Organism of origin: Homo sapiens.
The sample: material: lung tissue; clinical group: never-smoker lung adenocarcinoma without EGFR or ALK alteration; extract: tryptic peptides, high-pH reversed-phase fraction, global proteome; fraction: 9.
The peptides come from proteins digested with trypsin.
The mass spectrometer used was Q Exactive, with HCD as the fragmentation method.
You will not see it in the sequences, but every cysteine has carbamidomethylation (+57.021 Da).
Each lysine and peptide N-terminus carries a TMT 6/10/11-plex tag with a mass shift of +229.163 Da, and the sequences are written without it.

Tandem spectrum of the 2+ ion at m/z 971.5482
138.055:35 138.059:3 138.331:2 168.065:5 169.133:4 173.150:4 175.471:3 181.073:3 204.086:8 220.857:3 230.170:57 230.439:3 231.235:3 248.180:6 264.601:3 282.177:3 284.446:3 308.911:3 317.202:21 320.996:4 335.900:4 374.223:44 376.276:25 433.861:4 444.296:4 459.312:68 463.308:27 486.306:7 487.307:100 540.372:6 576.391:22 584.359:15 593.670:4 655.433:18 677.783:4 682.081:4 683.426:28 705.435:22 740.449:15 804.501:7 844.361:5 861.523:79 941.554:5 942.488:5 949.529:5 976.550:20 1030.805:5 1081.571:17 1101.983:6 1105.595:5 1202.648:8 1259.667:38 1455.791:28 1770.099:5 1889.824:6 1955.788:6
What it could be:
1. SGLPVGPEN[+0.9840]GVELSK (0.99)
Calculated monoisotopic mass: 1941.0825 Da
Precursor error: -0.3 ppm
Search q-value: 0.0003
Source protein: Signal recognition particle receptor subunit alpha (SRPRA, P08240)
Species: Homo sapiens
Precursor neutral mass: 1941.082 Da
Residues whose order the peaks leave open: none
Fragment ions: 376.28 (y1), 463.31 (y2), 576.39 (y3), 705.44 (y4), 804.50 (y5), 861.52 (y6), 976.55 (y7), 1105.60 (y8), 1202.65 (y9), 1259.67 (y10), 1455.79 (y12), 317.20 (b1), 374.22 (b2), 487.31 (b3), 584.36 (b4), 683.43 (b5), 740.45 (b6), 1081.57 (b9), 459.31 (a3), 655.43 (a5), 230.17 (tag ion)